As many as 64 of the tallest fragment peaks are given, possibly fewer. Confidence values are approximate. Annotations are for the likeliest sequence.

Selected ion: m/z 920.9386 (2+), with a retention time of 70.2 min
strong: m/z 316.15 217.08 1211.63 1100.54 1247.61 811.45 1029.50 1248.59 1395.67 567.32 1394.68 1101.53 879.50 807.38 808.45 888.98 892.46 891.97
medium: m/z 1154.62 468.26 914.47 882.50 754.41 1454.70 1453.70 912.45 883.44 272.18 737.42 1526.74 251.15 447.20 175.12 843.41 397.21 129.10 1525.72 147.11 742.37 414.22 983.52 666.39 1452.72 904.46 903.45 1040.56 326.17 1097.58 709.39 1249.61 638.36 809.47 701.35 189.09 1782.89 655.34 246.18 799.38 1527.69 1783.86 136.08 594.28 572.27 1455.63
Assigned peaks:
147.11	y1 +K
655.34	y5
742.37	y6 +S
914.47	y8 +AT
1029.50	y9 +D
1100.54	y10 +A
1247.61	y11 +F
1394.68	y12 +F
1525.72	y13 +M
217.08	b2 +SE
316.15	b3 +V
447.20	b4 +M
129.10	y1-H2O
189.09	a2
1395.67	y12 M+1
Peptide call: SEVMFFADATSHLEEK 99%
Modified residues: none
Molecular formula: C81H121N19O28S
Calculated monoisotopic mass: 1839.8349 Da
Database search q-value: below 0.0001
Protein: WD repeat-containing protein 3 (WDR3, Q9UNX4)
Protein positions: 913-928
Measured neutral mass: 1839.863 Da

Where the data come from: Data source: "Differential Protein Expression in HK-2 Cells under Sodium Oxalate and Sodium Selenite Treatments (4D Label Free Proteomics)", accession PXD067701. The sample is from Homo sapiens. Sample conditions: strain: HK-2; material: cells. enzyme=trypsin. MS instrument: Q Exactive | fragmentation: HCD.